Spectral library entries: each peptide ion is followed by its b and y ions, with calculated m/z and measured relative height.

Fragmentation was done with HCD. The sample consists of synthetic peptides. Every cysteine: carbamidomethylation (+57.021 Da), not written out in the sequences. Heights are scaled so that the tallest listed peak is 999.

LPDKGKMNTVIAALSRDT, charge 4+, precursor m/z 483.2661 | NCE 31
120.066 66 y1+
211.144 45 b2+
296.158 84 y5++
326.171 21 b3+
391.194 68 y3+
478.226 999 y4+
493.260 98 b9++
511.287 23 b5+
542.795 336 b10++
591.310 509 y5+
599.337 166 b11++
634.855 194 b12++
662.347 287 y6+
670.374 118 b13++
733.384 165 y7+
846.468 28 y8+
848.482 22 b16++
985.514 16 b9+
1084.582 22 b10+

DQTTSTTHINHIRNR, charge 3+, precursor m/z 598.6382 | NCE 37
175.119 101 y1+
244.093 366 b2+
289.162 43 y2+
345.140 54 b3+
348.207 8 y5++
405.228 45 y6++
445.263 18 y3+
461.770 85 y7++
530.300 187 y8++
558.347 16 y4+
580.823 215 y9++
631.347 287 y10++
674.863 637 y11++
695.406 48 y5+
725.387 711 y12++
775.911 999 y13++
809.449 44 y6+
922.533 27 y7+
1059.592 8 y8+

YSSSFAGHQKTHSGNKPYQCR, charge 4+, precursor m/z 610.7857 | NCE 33
175.119 70 y1+
251.103 217 b2+
335.150 41 y2+
362.166 210 y5++
426.213 53 y6++
449.879 46 y11+++
463.208 76 y3+
511.745 34 y8++
547.257 32 b10++
555.261 149 y9++
580.950 102 y14+++
599.957 189 y15+++
623.636 353 y16+++
623.791 130 y10++
626.271 121 y4+
666.310 36 b12++
672.659 286 y17+++
674.315 138 y11++
701.669 335 y18+++
723.324 999 y5+
730.680 666 y19+++
738.362 143 y12++
759.691 787 y20+++
802.392 172 y13++
851.419 100 y6+
870.921 82 y14++
899.432 285 y15++
934.950 193 y16++
1008.484 52 y17++
1022.484 138 y8+
1052.000 64 y18++
1109.516 126 y9+